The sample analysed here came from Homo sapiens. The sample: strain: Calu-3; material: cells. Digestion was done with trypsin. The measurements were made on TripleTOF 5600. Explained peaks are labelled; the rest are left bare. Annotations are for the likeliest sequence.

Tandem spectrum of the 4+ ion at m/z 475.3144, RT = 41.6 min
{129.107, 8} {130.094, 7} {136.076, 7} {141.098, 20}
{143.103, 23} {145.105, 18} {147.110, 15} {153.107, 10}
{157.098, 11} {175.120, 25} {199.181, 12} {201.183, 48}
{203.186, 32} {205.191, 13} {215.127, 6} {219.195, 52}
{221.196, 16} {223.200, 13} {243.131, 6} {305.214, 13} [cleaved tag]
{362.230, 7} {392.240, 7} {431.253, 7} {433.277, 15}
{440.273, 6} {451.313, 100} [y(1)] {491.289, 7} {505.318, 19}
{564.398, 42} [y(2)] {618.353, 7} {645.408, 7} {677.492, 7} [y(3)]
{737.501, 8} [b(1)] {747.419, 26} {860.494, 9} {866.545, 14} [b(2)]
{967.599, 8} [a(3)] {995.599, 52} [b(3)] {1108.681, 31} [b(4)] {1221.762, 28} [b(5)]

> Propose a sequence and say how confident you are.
{"[+304.2054]-K[+304.2054]EEILLIK[+304.2054]": "firm, 99%"}